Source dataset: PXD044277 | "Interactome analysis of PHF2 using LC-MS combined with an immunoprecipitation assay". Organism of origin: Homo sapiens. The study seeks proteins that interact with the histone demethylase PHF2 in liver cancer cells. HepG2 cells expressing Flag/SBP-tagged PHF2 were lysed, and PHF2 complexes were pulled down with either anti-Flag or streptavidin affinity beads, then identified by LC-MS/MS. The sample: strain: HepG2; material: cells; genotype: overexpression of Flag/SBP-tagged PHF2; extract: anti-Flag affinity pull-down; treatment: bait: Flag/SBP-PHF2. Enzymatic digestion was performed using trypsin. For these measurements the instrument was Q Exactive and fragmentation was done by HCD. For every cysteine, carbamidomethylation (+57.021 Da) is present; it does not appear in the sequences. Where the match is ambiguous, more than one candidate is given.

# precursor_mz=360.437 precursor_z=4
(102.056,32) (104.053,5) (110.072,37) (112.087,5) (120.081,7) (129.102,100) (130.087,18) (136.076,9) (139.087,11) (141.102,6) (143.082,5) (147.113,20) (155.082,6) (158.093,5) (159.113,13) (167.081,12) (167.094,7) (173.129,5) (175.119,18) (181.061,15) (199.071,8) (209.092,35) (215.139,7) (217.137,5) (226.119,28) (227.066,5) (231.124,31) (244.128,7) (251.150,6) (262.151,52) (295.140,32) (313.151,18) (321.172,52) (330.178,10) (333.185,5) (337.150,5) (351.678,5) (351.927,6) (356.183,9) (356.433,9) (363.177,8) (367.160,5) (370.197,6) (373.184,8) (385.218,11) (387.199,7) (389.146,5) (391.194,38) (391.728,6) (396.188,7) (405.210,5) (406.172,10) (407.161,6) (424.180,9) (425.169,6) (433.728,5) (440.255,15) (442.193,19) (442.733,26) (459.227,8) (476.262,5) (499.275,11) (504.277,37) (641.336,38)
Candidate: KD[-18.0106]SELDKHLESR
Confidence in the match: highly likely, 85%
Calculated mass: 1437.7212 Da
Bond coverage: 10 of 11
From protein: Protein phosphatase 1B (PPM1B, O75688)
Protein positions: 308-319
Measured neutral mass: 1437.719 Da
Peak annotations: 102.056: imm. E; 110.072: imm. H; 112.087: imm. R-NH3; 158.093: y1-NH3; 175.119: y1; 209.092: b2-NH3; 226.119: b2; 244.128: y4-NH3^2; 251.150: HL internal; 262.151: y2; 295.140: b3-H2O; 313.151: b3; 321.172: y5^2; 333.185: y8^3; 356.183: p-NH3^4; 356.433: p-NH3^4 13C; 373.184: y3-H2O; 385.218: y6^2; 391.194: y3; 405.210: y10^3; 424.180: b4-H2O; 425.169: b4-NH3; 433.728: y7-H2O^2; 442.193: b4; 442.733: y7^2; 459.227: b8-H2O^2; 499.275: y8^2; 504.277: y4; 641.336: y5